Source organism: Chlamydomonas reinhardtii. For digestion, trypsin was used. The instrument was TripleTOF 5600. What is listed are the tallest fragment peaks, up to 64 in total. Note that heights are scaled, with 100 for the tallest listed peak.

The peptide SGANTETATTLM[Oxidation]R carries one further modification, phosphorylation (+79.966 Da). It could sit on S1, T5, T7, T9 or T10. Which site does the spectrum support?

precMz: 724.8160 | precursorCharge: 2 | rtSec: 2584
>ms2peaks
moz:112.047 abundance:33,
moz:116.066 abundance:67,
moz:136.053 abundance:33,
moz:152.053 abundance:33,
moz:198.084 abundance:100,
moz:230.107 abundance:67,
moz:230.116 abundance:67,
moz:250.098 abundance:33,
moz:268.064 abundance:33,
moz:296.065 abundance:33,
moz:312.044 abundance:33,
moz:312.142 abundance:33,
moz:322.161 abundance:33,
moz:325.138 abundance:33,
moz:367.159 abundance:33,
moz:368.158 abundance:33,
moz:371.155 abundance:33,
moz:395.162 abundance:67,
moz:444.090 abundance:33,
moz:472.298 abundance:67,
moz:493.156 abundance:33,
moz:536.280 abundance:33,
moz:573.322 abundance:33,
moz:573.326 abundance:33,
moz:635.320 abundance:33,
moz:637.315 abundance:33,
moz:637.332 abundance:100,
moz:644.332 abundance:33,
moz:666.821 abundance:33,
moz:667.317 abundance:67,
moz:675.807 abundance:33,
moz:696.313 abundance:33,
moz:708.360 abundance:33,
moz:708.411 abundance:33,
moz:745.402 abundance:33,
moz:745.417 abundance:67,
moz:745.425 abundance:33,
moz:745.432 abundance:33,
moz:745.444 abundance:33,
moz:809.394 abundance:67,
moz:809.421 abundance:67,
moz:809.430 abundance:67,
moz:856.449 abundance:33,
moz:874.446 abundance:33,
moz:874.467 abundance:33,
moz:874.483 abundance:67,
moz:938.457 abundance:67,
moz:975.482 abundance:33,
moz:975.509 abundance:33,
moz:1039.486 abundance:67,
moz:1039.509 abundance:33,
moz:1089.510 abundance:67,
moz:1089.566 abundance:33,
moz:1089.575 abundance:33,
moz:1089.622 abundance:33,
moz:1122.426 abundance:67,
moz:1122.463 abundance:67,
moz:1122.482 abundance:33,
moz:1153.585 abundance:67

Answer: S1 (S[Phospho]GANTETATTLM[Oxidation]R). When tested against b3 at 296.065 and y9 at 1039.509, the placement at S1 holds and the placement at T5 does not. S1, not T7, is consistent with b3 at 296.065, y7 at 809.421 and y8 at 938.457. Agreement with y5 at 637.332, y7 at 809.421 and y8 at 938.457 is found for S1 but not for T9.

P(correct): 99%
Peaks accounted for: y2 +M[Oxidation]R at 322.161, y4 +TL at 536.280, y5 +T at 637.332, y6 +A at 708.360, y7 +T at 809.421, y8 +E at 938.457, y9 +T at 1039.509, b3 +S[Phospho]GA at 296.065, y7-CH4SO at 745.417, y8-CH4SO at 874.467, y9-CH4SO at 975.509, b3-H3PO4 at 198.084, prec-H3PO4(2+) at 675.807